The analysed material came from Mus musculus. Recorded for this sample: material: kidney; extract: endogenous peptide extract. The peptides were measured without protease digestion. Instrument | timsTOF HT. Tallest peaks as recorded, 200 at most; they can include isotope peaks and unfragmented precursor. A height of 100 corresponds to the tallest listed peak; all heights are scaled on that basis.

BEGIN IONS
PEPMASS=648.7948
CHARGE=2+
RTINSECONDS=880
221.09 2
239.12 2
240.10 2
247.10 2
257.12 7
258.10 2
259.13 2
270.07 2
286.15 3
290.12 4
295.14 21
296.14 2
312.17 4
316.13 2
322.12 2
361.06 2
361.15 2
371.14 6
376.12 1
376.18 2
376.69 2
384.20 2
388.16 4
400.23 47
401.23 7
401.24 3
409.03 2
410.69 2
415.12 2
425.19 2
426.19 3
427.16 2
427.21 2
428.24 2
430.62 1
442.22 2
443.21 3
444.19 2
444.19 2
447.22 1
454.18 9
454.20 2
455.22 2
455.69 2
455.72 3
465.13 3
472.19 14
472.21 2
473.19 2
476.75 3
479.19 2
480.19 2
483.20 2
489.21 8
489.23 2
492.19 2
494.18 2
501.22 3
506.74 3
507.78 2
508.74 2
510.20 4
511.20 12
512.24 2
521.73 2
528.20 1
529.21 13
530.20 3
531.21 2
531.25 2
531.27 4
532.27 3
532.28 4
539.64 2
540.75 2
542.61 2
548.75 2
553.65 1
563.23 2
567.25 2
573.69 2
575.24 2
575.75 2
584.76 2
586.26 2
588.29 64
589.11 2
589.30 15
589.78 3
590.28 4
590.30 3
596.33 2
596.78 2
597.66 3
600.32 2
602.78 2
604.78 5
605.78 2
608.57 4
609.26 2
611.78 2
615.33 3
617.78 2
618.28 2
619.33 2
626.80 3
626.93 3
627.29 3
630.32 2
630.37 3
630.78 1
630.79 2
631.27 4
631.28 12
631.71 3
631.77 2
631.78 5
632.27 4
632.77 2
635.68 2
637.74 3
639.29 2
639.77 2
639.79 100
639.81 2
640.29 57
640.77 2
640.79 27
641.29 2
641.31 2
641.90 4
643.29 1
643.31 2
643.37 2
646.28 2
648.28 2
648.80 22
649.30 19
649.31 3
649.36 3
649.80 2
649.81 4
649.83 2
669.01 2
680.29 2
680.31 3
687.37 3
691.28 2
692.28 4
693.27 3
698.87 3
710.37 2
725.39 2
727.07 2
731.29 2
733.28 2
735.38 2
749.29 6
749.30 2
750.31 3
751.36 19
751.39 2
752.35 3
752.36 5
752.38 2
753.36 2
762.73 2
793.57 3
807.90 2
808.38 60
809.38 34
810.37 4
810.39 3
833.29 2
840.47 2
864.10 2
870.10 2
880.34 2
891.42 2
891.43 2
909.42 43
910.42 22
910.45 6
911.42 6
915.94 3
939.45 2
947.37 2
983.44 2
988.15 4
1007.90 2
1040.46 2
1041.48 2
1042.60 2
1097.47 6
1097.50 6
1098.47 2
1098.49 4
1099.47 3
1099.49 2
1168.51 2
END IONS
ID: QAGMTGYGMPRQ
Posterior probability: 99%
Lower-ranked matches: -
Chemical formula: C53H85N17O17S2
Calculated mass: 1295.5751 Da
Precursor mass error: -0.0 ppm
Intensity explained: 63%
Cleavages seen: 10 of 11
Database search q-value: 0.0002
Order not shown by the fragments: P10-R11
Ion assignments: 639.79 (precursor-H2O++) | 588.29 (y5) | 808.38 (y7) | 640.29 (precursor-H2O++ isotope) | 400.23 (y3) | 909.42 (y8) | 809.38 (y7 isotope) | 640.79 (precursor-H2O++ 2nd isotope) | 648.80 (precursor++) | 910.42 (y8 isotope) | 751.36 (y6) | 649.30 (precursor++ isotope) | 589.30 (y5 isotope) | 472.19 (b5-NH3) | 529.21 (b6-NH3) | 489.21 (b5) | 257.12 (b3) | 401.23 (y3 isotope) | 749.29 (b8-NH3) | 371.14 (b4-NH3) | 911.42 (y8 2nd isotope) | 1097.50 (y10) | 752.36 (y6 isotope) | 388.16 (b4) | 1098.49 (y10 isotope) | 290.12 (internal GMT) | 531.27 (y4) | 590.30 (y5 2nd isotope) | 810.39 (y7 2nd isotope) | 286.15 (y2-NH3) | 1040.46 (y9) | 221.09 (internal GY) | 691.28 (b7-H2O) | 455.22 (y8++) | 641.29 (precursor-H2O++ 3rd isotope) | 442.22 (internal GMPR) | 567.25 (b11-NH3++) | 753.36 (y6 2nd isotope) | 575.75 (b11++) | 1099.49 (y10 2nd isotope) | 891.42 (y8-H2O) | 473.19 (b5-NH3 isotope) | 1168.51 (y11) | 880.34 (b9-NH3) | 376.18 (y6++) | 240.10 (b3-NH3) | 584.76 (y11++) | 649.80 (precursor++ 2nd isotope)